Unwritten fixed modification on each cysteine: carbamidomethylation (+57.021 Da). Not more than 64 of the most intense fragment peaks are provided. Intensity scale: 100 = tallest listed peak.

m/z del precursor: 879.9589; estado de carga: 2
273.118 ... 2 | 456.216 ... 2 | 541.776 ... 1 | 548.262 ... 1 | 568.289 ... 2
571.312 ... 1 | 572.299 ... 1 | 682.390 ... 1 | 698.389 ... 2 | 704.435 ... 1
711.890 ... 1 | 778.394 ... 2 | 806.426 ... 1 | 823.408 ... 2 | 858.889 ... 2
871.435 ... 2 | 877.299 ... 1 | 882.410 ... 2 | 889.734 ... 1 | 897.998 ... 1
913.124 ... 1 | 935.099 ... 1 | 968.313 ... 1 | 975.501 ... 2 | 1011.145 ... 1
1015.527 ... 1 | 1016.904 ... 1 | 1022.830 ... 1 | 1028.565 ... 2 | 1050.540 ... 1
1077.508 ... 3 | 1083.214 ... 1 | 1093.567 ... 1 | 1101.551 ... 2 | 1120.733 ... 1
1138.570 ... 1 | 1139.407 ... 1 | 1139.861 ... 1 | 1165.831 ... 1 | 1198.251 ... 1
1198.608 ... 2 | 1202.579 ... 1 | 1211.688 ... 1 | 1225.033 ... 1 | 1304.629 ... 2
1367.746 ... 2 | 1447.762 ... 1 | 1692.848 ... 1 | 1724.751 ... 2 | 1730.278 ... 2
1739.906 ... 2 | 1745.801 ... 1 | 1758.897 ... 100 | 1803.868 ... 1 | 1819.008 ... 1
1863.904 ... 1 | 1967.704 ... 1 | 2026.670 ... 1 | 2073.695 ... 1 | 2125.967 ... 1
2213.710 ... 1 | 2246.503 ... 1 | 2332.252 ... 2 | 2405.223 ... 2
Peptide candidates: not identified

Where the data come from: Source organism: Mus musculus. Conditions of this sample: material: kidney. Proteins were cut into peptides with trypsin. Source instrument: timsTOF Pro. Where isotope peaks gave a fragment's charge, it was converted to its singly charged m/z.